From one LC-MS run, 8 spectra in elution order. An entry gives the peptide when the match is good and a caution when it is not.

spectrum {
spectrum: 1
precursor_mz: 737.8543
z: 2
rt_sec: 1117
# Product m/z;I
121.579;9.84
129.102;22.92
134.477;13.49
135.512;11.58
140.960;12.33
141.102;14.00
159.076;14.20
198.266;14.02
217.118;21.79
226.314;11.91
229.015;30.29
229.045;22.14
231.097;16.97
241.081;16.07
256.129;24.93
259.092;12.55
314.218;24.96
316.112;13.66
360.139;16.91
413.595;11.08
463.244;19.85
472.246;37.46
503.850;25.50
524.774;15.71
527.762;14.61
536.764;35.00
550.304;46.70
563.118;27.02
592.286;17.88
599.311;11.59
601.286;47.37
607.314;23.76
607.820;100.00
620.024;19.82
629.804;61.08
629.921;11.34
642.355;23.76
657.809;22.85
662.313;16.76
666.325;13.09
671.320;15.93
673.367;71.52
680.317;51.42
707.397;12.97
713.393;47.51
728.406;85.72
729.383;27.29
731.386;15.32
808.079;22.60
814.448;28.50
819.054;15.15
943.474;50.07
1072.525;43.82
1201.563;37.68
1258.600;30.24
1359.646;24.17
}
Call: KK[+57.0215]AEGAATEEEGTP
Reliability: 45%
Also possible: [+57.0215]-KKAEGAATEEEGTP (15%); KKAE[+57.0215]GAATEEEGTP (10%)
Assignments (top candidate):
mz,ion
159.076,internal-GT
217.118,y2
231.097,internal-TE
241.081,internal-EE-H2O
256.129,y3-H2O
259.092,internal-EE
314.218,b2
316.112,internal-EEG
360.139,internal-TEE
463.244,b9-H2O^2
472.246,b9^2
527.762,b10-H2O^2
536.764,b10^2
592.286,b11-H2O^2
601.286,b11^2
629.804,b12^2
642.355,b6
671.320,b13-H2O^2
680.317,b13^2
713.393,b7
814.448,b8
943.474,b9
1072.525,b10
1201.563,b11
1258.600,b12
1359.646,b13

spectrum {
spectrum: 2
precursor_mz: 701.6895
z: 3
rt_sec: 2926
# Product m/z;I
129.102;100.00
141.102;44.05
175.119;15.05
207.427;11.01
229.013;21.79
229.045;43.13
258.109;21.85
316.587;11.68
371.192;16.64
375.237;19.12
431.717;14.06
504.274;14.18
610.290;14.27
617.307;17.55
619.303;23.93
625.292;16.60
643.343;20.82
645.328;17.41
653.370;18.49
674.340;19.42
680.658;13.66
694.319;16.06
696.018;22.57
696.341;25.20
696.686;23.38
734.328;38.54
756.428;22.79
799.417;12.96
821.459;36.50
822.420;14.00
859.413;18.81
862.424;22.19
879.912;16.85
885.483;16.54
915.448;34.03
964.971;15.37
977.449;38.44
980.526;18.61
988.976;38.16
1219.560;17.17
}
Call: KSIQE[+57.0215]IQELDKDDESLR
Reliability: 20%
Also possible: [+57.0215]-KSIQEIQELDKDDESLR (15%)
Assignments (top candidate):
mz,ion
175.119,y1
371.192,internal-IQE
375.237,y3
431.717,y7^2
504.274,y4
610.290,y10^2
619.303,y5
643.343,b5
696.018,prec-NH3^3
734.328,y6
756.428,b6
862.424,y7
964.971,b16^2
977.449,y8
1219.560,y10

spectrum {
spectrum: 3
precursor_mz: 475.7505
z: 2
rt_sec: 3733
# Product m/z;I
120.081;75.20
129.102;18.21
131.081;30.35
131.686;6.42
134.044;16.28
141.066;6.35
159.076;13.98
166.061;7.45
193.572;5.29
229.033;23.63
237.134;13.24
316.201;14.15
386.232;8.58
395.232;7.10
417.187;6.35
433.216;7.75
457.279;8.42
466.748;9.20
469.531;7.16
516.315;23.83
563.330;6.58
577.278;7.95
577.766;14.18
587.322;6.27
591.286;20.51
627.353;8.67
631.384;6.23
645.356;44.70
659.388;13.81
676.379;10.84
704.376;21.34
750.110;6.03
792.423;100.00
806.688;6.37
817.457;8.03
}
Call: GTFERLLD
Reliability: 99%
Also possible: nothing close
Modified residues: none | Explained intensity: 67% | Bonds covered: 6 of 7 | Source protein: Hepatocyte growth factor-regulated tyrosine kinase substrate (HGS, O14964) | Position in protein: 6-13 | Protein's organism: Homo sapiens | Cleavage: one end was not made by the enzyme | Order taken from the database: G1-T2
Assignments:
mz,ion
120.081,immonium F
131.081,a2
134.044,y1
141.066,b2-H2O
159.076,b2
433.216,internal-FER
466.748,prec-H2O^2
516.315,y4
591.286,b5
627.353,y5-H2O
645.356,y5
676.379,a6
704.376,b6
792.423,y6
817.457,b7

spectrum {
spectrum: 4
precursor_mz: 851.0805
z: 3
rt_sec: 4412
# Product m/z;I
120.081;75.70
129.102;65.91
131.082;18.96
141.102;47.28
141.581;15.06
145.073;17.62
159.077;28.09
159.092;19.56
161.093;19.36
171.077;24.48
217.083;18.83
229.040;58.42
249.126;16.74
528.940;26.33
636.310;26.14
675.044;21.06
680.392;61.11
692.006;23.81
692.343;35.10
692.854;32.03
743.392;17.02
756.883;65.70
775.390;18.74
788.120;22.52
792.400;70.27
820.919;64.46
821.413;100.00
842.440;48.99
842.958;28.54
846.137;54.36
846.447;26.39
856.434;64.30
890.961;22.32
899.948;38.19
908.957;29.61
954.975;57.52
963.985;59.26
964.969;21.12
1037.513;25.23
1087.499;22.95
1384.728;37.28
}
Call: KLSELD[+57.0215]DRADALQAGASQFETSAA
Reliability: 15%
Also possible: KLSE[+57.0215]LDDRADALQAGASQFETSAA (15%)
Assignments (top candidate):
mz,ion
120.081,immonium F
131.082,internal-AS-CO
159.077,internal-AS
161.093,y2
217.083,internal-SE
636.310,b11^2
692.854,b12^2
743.392,b6
756.883,b13^2
792.400,b14^2
820.919,b15^2
856.434,b16^2
890.961,b17-H2O^2
899.948,b17^2
954.975,b18-H2O^2
963.985,b18^2
1037.513,b19^2
1384.728,b12

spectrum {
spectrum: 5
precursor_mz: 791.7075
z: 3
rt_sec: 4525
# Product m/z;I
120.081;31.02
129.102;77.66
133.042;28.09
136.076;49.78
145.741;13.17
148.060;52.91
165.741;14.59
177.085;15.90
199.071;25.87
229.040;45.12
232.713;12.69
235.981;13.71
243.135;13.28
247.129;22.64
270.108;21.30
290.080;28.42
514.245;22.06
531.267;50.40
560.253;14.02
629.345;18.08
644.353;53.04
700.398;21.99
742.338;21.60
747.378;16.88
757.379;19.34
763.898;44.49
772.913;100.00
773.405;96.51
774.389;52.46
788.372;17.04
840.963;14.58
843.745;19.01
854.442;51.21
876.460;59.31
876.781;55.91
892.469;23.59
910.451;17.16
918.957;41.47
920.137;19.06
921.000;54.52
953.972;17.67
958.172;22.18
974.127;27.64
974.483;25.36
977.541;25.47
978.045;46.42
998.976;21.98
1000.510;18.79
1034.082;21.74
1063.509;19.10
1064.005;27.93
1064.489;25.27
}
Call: KSAIC[+57.0215]RVTLLDASEYEC[+57.0215]EVE picked at isotope +1
Reliability: 90%
Also possible: nothing close
Modified residues: carbamidomethylation on C5 and carbamidomethylation on C17 | Explained intensity: 30% | Bonds covered: 7 of 19 | Source protein: Band 4.1-like protein 1 (EPB41L1, Q9H4G0) | Position in protein: 95-114 | Protein's organism: Homo sapiens | Order taken from the database: K1-D11, A12-E14
Assignments:
mz,ion
133.042,immonium C(cam)
136.076,immonium Y
148.060,y1
247.129,y2
629.345,b11^2
763.898,b14-H2O^2
772.913,b14^2
854.442,b15^2
910.451,b16-NH3^2
918.957,b16^2
998.976,b17^2
1063.509,b18^2
1064.005,b18^2 iso1

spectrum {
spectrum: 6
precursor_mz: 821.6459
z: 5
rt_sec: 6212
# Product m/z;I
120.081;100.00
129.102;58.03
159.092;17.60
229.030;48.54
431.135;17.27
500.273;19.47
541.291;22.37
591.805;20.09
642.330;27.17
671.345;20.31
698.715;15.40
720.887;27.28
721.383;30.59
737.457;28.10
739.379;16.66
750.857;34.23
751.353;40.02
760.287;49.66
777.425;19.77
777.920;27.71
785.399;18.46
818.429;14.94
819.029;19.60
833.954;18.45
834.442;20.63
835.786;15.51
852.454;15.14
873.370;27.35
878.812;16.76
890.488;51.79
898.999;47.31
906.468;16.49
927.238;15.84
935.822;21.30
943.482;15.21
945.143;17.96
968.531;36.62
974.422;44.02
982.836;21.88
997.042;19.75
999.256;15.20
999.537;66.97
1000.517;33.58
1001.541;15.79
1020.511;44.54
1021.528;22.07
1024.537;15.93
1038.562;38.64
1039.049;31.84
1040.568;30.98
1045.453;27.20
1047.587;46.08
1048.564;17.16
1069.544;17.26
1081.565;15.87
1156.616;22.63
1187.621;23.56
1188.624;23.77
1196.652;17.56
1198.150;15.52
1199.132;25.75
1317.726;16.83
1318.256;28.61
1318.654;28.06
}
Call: KAGPH[+57.0215]KEIYPYVIQELRPTLNELGISTPEELGLDKV
Reliability: 20%
Also possible: KAGPHK[+57.0215]EIYPYVIQELRPTLNELGISTPEELGLDKV (10%); KAGPHKE[+57.0215]IYPYVIQELRPTLNELGISTPEELGLDKV (10%)
Assignments (top candidate):
mz,ion
120.081,b3-H2O^2
500.273,y9^2
541.291,b9^2
642.330,y12-NH3^2
671.345,b11^2
720.887,b12^2
721.383,b12^2 iso1
777.425,b13^2
777.920,b13^2 iso1
835.786,b21^3
878.812,b22^3
999.537,y9
1040.568,b17^2
1081.565,b9
1187.621,y11
1188.624,y11 iso1
1317.726,b22^2

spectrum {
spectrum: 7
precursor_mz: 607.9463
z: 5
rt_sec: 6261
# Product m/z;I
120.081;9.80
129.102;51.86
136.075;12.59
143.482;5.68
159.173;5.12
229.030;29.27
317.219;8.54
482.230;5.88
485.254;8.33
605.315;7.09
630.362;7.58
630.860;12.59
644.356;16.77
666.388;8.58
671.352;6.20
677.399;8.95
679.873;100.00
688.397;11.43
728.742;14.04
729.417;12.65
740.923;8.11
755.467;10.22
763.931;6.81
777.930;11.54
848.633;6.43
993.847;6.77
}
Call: KADEAYLIGRGLAPVQAYLHIPDIIKVA picked at isotope +1
Reliability: 60%
Also possible: nothing close
Assignments:
mz,ion
136.075,immonium Y
317.219,y3
644.356,b12^2
671.352,b13-NH3^2
679.873,b13^2
740.923,y13^2
755.467,y7
777.930,b15^2

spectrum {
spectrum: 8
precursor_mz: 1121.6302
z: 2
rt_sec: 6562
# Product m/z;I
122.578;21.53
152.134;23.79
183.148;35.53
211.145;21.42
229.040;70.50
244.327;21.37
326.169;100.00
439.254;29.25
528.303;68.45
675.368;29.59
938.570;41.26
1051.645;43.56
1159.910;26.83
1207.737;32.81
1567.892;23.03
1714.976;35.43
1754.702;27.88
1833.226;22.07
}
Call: KLIN[+0.9840]GGIAGLIGVTC[+57.0215]VFPIDLA
Reliability: 50%
Also possible: nothing close
Assignments:
mz,ion
183.148,internal-PI-CO
211.145,internal-PI
326.169,internal-PID
439.254,internal-PIDL
528.303,y5
675.368,y6
938.570,b10
1051.645,b11
1207.737,b13
1567.892,b16
1714.976,b17

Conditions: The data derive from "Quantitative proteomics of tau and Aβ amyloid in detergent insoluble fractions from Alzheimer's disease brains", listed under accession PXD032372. The sample comes from Homo sapiens. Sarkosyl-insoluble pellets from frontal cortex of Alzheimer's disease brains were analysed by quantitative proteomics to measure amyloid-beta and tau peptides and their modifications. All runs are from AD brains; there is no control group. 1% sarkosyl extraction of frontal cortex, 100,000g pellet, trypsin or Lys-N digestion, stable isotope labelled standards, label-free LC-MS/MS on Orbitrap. Experimental condition: material: frontal cortex; clinical group: Alzheimer's disease. Digestion: Lys-N. How were the spectra acquired? On Orbitrap Eclipse, using HCD.